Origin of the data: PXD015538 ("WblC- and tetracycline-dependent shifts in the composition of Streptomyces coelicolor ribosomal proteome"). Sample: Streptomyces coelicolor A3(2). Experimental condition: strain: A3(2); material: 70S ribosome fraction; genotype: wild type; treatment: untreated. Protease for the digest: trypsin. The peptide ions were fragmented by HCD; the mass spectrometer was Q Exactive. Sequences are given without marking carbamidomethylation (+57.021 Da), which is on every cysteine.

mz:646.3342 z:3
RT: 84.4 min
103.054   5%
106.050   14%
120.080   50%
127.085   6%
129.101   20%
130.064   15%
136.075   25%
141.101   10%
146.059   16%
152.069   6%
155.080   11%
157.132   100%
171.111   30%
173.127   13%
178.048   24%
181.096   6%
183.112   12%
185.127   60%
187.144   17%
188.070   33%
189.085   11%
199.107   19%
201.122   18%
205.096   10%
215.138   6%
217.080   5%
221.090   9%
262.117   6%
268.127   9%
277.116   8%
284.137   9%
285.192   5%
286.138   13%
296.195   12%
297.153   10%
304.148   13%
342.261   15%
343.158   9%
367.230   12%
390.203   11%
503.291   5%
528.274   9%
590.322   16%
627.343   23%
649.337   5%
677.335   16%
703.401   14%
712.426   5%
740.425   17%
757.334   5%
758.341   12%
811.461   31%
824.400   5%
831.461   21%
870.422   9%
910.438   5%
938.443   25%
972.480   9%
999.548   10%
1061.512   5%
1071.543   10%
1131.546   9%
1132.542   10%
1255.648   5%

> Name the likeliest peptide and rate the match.
#1 RFPFEFNPAQLSISQR	0.99

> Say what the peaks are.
{"y3 +SQR": 390.203, "y4 +I": 503.291, "y5 +S": 590.322, "y6 +L": 703.401, "y7 +Q": 831.461, "y9 +PA": 999.548, "b5": 677.335, "b6 +F": 824.400, "b7 +N": 938.443, "a5": 649.337, "F immonium": 120.080}